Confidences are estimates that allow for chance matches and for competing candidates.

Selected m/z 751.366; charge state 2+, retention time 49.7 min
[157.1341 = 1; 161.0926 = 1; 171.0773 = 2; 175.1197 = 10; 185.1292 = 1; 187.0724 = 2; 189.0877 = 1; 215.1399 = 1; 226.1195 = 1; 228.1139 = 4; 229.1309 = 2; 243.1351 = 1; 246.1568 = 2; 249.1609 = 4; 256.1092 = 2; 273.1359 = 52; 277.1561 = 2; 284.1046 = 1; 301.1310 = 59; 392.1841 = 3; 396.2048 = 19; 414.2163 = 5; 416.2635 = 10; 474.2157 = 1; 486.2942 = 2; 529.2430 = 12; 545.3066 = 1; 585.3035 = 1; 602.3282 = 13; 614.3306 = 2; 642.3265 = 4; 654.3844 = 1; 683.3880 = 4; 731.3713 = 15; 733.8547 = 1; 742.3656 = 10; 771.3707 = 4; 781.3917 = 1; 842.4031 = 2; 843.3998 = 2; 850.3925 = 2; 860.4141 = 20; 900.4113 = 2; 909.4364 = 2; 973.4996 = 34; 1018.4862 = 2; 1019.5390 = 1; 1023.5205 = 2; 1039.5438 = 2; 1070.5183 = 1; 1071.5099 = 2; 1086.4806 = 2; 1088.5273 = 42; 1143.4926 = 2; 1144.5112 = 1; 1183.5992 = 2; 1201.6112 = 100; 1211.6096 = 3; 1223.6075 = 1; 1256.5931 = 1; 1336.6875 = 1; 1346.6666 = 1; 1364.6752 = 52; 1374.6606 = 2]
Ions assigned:
- y1+ +R, 175.1197
- y2+ +A, 246.1568
- y4+ +GL, 416.2635
- y5+ +E, 545.3066
- y6+ +G, 602.3282
- y7+ +E, 731.3713
- y8+ +E, 860.4141
- y9+ +L, 973.4996
- y10+ +D, 1088.5273
- y11+ +L, 1201.6112
- y12+ +Y, 1364.6752
- b2+ +HY, 301.1310
- b3+ +L, 414.2163
- b4+ +D, 529.2430
- b5+ +L, 642.3265
- b6+ +E, 771.3707
- b7+ +E, 900.4113
- b9+ +GE, 1086.4806
- b10+ +G, 1143.4926
- b11+ +L, 1256.5931
- y2-NH3+, 229.1309
- y6-NH3+, 585.3035
- y8-H2O+, 842.4031
- y10-H2O+, 1070.5183
- y10-NH3+, 1071.5099
- y11-H2O+, 1183.5992
- y12-H2O+, 1346.6666
- b3-H2O+, 396.2048
- a2+, 273.1359
- a5+, 614.3306
- parent-H2O++, 742.3656
- internal LA-CO, 157.1341
- internal LA, 185.1292
- internal EG, 187.0724
- internal LE-CO, 215.1399
- internal LE, 243.1351
- internal YL-CO, 249.1609
- internal YL, 277.1561
- internal YLD, 392.1841
Leading candidate: HYLDLEEGEGLAR
Assignment confidence: confident
PTMs: none; Calculated monoisotopic mass: 1500.7209 Da; Bonds covered: 12 of 12; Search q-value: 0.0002; Precursor neutral mass: 1500.717 Da; Residues whose order the peaks leave open: none

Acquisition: Proteins were proteolysed with trypsin. The peptide ions were fragmented by HCD; the mass spectrometer was Orbitrap Fusion.